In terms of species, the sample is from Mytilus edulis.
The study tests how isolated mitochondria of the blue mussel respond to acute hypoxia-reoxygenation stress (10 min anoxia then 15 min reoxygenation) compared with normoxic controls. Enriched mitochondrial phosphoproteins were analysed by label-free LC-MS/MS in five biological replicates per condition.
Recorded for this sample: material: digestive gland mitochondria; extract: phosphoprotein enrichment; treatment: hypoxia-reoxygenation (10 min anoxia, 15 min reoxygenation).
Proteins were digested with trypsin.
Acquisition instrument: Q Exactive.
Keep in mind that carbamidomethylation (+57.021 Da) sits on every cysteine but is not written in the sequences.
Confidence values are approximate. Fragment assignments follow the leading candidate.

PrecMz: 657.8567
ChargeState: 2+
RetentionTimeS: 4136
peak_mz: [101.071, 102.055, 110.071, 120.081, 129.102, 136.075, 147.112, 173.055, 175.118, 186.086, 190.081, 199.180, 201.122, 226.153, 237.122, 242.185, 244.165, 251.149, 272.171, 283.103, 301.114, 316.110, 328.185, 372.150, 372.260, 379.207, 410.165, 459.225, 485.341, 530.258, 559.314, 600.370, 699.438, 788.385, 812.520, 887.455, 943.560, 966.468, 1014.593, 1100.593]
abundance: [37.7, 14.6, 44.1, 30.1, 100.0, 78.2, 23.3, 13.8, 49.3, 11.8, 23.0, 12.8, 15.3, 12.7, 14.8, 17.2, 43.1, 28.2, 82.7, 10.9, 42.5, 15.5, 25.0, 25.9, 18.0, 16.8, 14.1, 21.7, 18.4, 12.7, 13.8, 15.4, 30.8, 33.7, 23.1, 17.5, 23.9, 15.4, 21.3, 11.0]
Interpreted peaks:
  147.112 y1+
  244.165 y2+
  372.260 y3+
  485.341 y4+
  600.370 y5+
  699.438 y6+
  812.520 y7+
  943.560 y8+
  1014.593 y9+
  173.055 b2+
  301.114 b3+
  372.150 b4+
  129.102 y1-H2O+
  226.153 y2-H2O+
  283.103 b3-H2O+
  328.185 int(IVD)
  459.225 int(MIVD)
  101.071 imm. Q
Ranking:
- DGQAMIVDIKPK, 99%
Explained intensity: 47%
Bond coverage: 10 of 11
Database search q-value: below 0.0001
From protein: HLCS (MEDL_61781, A0A8S3V5V8)
Neutral mass: 1313.699 Da
Order not fixed by the main ion series: D1-G2